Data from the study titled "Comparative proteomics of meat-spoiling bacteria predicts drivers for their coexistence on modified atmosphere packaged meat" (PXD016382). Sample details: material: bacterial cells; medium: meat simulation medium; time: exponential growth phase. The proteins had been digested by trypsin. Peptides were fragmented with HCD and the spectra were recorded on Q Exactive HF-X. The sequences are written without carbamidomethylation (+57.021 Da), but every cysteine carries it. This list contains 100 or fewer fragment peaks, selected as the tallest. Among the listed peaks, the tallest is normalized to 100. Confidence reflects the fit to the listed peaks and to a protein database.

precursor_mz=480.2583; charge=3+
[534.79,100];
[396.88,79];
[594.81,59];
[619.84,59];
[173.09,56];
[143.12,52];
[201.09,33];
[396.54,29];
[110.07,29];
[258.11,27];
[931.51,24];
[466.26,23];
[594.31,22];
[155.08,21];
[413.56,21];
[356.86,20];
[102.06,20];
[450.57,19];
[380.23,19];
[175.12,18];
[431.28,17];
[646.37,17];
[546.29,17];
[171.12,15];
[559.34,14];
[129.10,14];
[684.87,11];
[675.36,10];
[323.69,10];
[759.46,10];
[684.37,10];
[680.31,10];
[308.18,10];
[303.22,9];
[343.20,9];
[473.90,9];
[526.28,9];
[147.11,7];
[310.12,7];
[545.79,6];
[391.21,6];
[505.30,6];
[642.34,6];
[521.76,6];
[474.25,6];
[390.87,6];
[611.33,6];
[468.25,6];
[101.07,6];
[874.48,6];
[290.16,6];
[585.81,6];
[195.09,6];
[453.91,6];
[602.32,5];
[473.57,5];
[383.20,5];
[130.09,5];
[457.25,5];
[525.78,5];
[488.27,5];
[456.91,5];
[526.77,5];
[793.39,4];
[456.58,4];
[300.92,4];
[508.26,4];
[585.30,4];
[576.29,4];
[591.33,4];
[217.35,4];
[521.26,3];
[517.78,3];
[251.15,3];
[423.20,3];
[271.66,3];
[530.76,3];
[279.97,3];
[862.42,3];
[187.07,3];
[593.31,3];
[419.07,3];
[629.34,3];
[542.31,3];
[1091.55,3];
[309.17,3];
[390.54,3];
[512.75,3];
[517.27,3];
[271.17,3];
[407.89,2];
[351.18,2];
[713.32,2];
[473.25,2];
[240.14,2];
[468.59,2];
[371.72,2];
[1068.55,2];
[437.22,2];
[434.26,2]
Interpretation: AEGIHGDLSQQKR
Confidence: confident
Molecular formula: C59H99N21O21 | Backbone bonds with an ion: 12 of 12 | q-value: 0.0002 | Order taken from the database: none
Peaks accounted for:
imm. Q: 101.07
imm. E: 102.06
imm. H: 110.07
internal-GI-28: 143.12
internal-GI: 171.12
a2: 173.09
y1: 175.12
internal-EG: 187.07
internal-HG: 195.09
b2: 201.09
internal-IH: 251.15
b3: 258.11
y4-17^2: 271.66
y2: 303.22
internal-GIH: 308.18
internal-HGD: 310.12
y5^2: 323.69
y6-17^2: 371.72
y6^2: 380.23
y11^3: 413.56
internal-IHGD: 423.20
y3: 431.28
internal-EGIH: 437.22
y12^3: 456.58
y12^3 13C: 456.91
y8-18^2: 457.25
y8^2: 466.26
b5: 508.26
y9-18^2: 525.78
y9-17^2: 526.28
y9^2: 534.79
y4-17: 542.31
y4: 559.34
y10^2: 591.33
y11-17^2: 611.33
y11^2: 619.84
y5-17: 629.34
y5: 646.37
y12-18^2: 675.36
b7: 680.31
y12^2: 684.37
y12^2 13C: 684.87
y6: 759.46
b9-18: 862.42
y7: 874.48
y8: 931.51